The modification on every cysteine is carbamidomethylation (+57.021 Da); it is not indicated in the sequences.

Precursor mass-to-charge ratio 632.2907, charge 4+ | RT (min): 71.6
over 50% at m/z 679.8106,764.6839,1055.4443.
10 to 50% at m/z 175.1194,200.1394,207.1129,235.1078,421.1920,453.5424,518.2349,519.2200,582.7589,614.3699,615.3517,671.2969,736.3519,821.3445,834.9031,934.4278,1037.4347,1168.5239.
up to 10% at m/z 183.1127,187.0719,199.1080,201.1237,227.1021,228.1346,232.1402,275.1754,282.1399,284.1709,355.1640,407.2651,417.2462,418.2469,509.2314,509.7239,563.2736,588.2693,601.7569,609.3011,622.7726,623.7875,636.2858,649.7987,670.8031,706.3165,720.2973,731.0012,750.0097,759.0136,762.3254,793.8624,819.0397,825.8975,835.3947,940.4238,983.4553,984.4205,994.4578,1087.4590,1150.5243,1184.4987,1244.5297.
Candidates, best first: {"AYTGREFDDLPPEQQ[Deamidated]SEACRR": 0.20, "AYTGREFDDLPPEQ[Deamidated]QSEACRR": 0.20}
Neutral mass: 2525.134 Da
Assignments (best match):
  679.8106 y11++
  764.6839 y19+++
  1055.4443 b9+
  207.1129 a2+
  453.5424 y11+++
  736.3519 y12++
  175.1194 y1+
  671.2969 y11-NH3++
  518.2349 y8++
  1168.5239 b10+
  1037.4347 b9-H2O+
  235.1078 b2+
  421.1920 y10+++
  582.7589 y9++
  519.2200 b9-H2O++
  622.7726 y10-NH3++
  731.0012 y18+++
  793.8624 y13++
  940.4238 b8+
  819.0397 y20+++
  670.8031 y11-H2O++
  227.1021 int PE
  509.7239 y8-NH3++
  1150.5243 b10-H2O+
  199.1080 int PE-CO
  355.1640 int PEQ
  509.2314 y8-H2O++
  1244.5297 y10-NH3+

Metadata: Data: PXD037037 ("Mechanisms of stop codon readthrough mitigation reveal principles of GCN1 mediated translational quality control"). Species in the dataset: Caenorhabditis elegans and Homo sapiens. Proteins were digested with trypsin. MS/MS on Q Exactive HF, fragmentation by HCD.